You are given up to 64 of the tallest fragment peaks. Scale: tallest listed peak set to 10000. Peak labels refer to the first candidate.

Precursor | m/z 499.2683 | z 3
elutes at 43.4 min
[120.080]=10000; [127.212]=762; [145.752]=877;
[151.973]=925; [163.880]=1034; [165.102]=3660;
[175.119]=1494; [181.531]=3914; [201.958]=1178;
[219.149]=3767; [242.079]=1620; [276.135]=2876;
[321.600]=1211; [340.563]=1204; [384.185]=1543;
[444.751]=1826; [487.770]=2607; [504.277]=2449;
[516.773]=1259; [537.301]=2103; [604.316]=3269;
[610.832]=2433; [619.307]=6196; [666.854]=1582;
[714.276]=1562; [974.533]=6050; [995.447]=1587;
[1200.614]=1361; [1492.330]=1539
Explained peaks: 120.080 immonium F, 974.533 y9, 276.135 b2, 487.770 y9^2+, 610.832 y11^2+, 537.301 y10^2+, 175.119 y1
Putative peptide: FQFVSGADEKVLR
Certainty: highly likely, 90%
Not ruled out: none found
Modified residues: none
Calculated mass: 1494.7831 Da
Precursor error: -0.0 ppm
Share of listed intensity explained: 38%
Bond coverage: 4 of 12
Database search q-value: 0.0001
Source protein: Elongator complex protein 2 (ELP2, Q6IA86)
Protein's organism: Homo sapiens
Precursor neutral mass: 1494.783 Da
Order not shown by the fragments: F1-Q2, S5-L12

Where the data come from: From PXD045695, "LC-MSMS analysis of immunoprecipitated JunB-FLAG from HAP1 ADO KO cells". Sample from Homo sapiens. The sample: strain: HAP1; material: cells; genotype: ADO knockout, transfected with JUNB-FLAG plasmid; health: chronic myelogenous leukemia derived cell line; treatment: non-targeting control siRNA; dose: 25 nM siRNA; medium: IMDM; extract: JUNB-FLAG immunoprecipitation (Flag-Trap), Arg-C digest. The mass spectrometer used was Orbitrap Eclipse, with HCD as the fragmentation method.